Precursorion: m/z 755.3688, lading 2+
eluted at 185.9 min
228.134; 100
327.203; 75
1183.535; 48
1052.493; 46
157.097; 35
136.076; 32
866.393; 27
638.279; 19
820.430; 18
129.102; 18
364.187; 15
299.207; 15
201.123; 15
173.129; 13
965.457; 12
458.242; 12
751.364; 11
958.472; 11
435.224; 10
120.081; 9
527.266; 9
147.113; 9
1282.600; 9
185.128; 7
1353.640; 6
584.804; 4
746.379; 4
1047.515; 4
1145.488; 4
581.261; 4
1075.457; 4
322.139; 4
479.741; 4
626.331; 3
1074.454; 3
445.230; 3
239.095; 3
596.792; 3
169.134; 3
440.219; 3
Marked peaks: y1 (147.113) | y5 (581.261) | y6 (638.279) | y7 (751.364) | y8 (866.393) | y9 (965.457) | y10 (1052.493) | y11 (1183.535) | y12 (1282.600) | y13 (1353.640) | b1 (157.097) | b2 (228.134) | b3 (327.203) | b4 (458.242) | b5-H2O (527.266) | b6-H2O (626.331) | a1 (129.102) | a3 (299.207)
Peptide candidates:
  (carb)-LAVMSVDLGSESMK (confident, 99%)
PTMs: carbamylation on the N-terminus; Calculated monoisotopic mass: 1508.7215 Da; Error: +1.0 ppm; Intensity explained: 72%; Protein's organism: Homo sapiens; Neutral mass: 1508.723 Da; Residues the ladder does not order: S10-M13

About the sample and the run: Taxon: Homo sapiens. Sample conditions: material: cells; strain: 143B.TK- and its rho0 derivative (mixed); method: SILAC labelling, Q Exactive; silac mix: rho0 cells versus parental 143B.TK- cells. Fragmentation technique: HCD.